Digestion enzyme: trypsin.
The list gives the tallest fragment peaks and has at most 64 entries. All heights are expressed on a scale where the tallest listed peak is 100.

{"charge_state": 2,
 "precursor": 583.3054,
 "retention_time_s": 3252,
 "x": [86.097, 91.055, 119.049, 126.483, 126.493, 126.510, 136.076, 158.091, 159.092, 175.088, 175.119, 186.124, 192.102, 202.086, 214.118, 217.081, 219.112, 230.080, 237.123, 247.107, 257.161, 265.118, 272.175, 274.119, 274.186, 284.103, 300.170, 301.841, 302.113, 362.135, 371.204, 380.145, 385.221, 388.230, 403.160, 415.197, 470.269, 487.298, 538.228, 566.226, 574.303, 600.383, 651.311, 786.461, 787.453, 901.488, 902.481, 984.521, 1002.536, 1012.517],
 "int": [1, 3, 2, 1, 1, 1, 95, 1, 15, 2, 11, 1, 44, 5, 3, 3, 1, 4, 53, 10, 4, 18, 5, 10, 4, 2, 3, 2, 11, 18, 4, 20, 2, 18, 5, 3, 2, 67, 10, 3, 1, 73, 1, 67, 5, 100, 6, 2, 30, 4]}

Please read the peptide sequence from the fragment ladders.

The precursor ion (m/z 583.3054, charge 2+) has a neutral mass of 1164.596 Da.

y series, read from the C-terminus, beginning at water plus a proton (19.018):
y1 175.119: +156.101 = R
y2 274.186: +99.067 = V
y3 388.230: +114.044 = N
y4 487.298: +99.068 = V
y5 600.383: +113.085 = L/I
y6 786.461: +186.078 = W
y7 901.488: +115.027 = D
y8 1002.536: +101.048 = T
Last y ion to whole peptide (MH+): 163.07 = Y

b series, reading in from the N-terminus, initial value a proton (1.007):
b2 265.118: +264.111 = a gap that could be T + Y
b3 380.145: +115.027 = D
b4 566.226: +186.081 = W

We match the spectrum to YTDWIVNVR, calculated mass 1164.593 Da. These steps cannot tell L from I.

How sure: confident
Marked peaks:
| m/z | ion |
|---|---|
| 86.097 | immonium L/I |
| 136.076 | immonium Y |
| 158.091 | y1-17 |
| 159.092 | immonium W |
| 175.119 | y1 |
| 186.124 | internal-VN-28 |
| 214.118 | internal-VN |
| 217.081 | internal-TD |
| 237.123 | a2 |
| 247.107 | b2-18 |
| 257.161 | y2-17 |
| 265.118 | b2 |
| 272.175 | internal-WI-28 |
| 274.119 | internal-DW-28 |
| 274.186 | y2 |
| 300.170 | internal-WI |
| 302.113 | internal-DW |
| 362.135 | b3-18 |
| 371.204 | y3-17 |
| 380.145 | b3 |
| 385.221 | y6-17^2+ |
| 388.230 | y3 |
| 403.160 | internal-TDW |
| 415.197 | internal-DWI |
| 470.269 | y4-17 |
| 487.298 | y4 |
| 538.228 | a4 |
| 566.226 | b4 |
| 574.303 | parent-18^2+ |
| 600.383 | y5 |
| 786.461 | y6 |
| 901.488 | y7 |
| 984.521 | y8-18 |
| 1002.536 | y8 |